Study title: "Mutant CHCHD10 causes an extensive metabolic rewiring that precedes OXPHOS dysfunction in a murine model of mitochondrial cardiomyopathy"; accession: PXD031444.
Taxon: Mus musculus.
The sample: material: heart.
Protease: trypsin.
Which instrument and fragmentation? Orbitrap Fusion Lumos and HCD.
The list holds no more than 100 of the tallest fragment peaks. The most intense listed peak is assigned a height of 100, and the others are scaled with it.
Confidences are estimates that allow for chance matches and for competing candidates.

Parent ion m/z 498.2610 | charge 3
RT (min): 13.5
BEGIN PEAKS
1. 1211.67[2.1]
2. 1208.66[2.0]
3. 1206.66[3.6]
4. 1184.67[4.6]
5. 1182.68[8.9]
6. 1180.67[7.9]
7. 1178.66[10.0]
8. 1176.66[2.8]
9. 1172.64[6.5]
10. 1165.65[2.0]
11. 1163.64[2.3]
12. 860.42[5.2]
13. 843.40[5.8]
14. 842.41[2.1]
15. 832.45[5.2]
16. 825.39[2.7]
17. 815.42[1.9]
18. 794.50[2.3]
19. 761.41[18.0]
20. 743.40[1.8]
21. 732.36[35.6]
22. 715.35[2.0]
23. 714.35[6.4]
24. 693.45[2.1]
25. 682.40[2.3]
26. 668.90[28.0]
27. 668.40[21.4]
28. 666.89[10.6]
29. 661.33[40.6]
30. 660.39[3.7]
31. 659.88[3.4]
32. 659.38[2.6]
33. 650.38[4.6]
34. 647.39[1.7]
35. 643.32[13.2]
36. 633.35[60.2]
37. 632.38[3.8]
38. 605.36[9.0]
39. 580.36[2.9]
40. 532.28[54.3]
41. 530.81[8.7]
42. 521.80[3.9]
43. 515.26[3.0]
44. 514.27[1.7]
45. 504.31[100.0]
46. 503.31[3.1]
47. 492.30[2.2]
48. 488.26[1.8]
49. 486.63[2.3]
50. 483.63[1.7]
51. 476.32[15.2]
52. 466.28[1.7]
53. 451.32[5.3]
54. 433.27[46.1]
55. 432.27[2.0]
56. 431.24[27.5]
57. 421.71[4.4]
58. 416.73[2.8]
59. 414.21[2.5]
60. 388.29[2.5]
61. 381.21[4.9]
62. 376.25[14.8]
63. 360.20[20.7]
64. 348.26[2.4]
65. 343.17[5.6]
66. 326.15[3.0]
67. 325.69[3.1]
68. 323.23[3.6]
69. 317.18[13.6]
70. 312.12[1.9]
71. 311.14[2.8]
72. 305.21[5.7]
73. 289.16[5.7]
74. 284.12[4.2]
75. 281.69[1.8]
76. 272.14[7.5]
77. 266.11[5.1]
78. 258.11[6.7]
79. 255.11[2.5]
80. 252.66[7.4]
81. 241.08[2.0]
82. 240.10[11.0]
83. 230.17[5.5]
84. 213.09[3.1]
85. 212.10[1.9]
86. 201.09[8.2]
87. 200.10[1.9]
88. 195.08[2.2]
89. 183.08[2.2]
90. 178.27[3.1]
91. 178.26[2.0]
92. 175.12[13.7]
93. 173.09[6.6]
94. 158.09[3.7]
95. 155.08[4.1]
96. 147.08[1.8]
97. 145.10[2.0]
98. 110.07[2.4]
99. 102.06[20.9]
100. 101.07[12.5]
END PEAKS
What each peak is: 175.12 y1 | 289.16 y2 | 360.20 y3 | 431.24 y4 | 532.28 y5 | 661.33 y6 | 732.36 y7 | 860.42 y8 | 376.25 b1 | 433.27 b2 | 504.31 b3 | 633.35 b4 | 761.41 b5 | 832.45 b6 | 158.09 y1-NH3 | 272.14 y2-NH3 | 343.17 y3-NH3 | 414.21 y4-NH3 | 514.27 y5-H2O | 515.26 y5-NH3 | 643.32 y6-H2O | 714.35 y7-H2O | 842.41 y8-H2O | 843.40 y8-NH3 | 421.71 y8-H2O++ | 743.40 b5-H2O | 815.42 b6-NH3 | 348.26 a1 | 476.32 a3 | 605.36 a4 | 145.10 internal TA-CO | 155.08 internal TA-H2O | 173.09 internal TA | 183.08 internal AE-H2O | 200.10 internal QA | 201.09 internal AE | 240.10 internal EQ-H2O | 258.11 internal EQ | 101.07 Imm-Q | 102.06 Imm-E | 305.21 whole tag
Matches:
#1 (+304.21)-AGAEQAETAANR (prob. 99%)
Modifications: a TMTpro tag on the N-terminus
Molecular formula: C54[13C]7H102N18[15N]2O23
Calculated monoisotopic mass: 1491.7602 Da
Precursor error: +0.6 ppm
Matched intensity: 70%
Backbone bonds with an ion: 11 of 11
Peptide ends: one end was not made by the enzyme
Residues the ladder does not order: none